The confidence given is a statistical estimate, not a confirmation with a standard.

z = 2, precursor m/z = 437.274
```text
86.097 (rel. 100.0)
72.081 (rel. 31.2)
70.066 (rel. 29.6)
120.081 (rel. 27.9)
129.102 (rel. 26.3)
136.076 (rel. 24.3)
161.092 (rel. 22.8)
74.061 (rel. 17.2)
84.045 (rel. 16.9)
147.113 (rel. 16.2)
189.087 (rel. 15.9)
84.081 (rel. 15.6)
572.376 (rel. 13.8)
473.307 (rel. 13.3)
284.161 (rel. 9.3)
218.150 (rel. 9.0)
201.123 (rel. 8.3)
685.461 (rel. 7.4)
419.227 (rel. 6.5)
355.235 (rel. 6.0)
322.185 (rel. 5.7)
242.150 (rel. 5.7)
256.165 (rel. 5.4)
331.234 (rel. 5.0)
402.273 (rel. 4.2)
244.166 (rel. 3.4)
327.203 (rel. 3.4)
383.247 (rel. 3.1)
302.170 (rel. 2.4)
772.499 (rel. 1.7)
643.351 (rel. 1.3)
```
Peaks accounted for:
147.113: y1
218.150: y2
331.234: y3
402.273: y4
473.307: y5
572.376: y6
685.461: y7
772.499: y8
189.087: b2
302.170: b3
129.102: y1-H2O
201.123: y2-NH3
284.161: b3-H2O
74.061: a1
161.092: a2
242.150: int. VAA
256.165: int. AAL
327.203: int. AALA
355.235: int. LVAA
72.081: immonium V
84.081: immonium K-NH3
86.097: immonium L/I
Peptide: TSLVAALAK
Assignment confidence: 99%
Modified residues: none
Molecular formula: C39H72N10O12
Explained intensity: 74%
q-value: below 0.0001
Source protein: Midasin (Mdn1, A2ANY6)
Protein's organism: Mus musculus
Precursor neutral mass: 872.533 Da

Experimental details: The sample comes from Mus musculus. Sample details: material: nuclear extract; extract: GFP-trap immunoprecipitate. Protein cleavage by trypsin. Data were collected with HCD fragmentation on Q Exactive HF-X.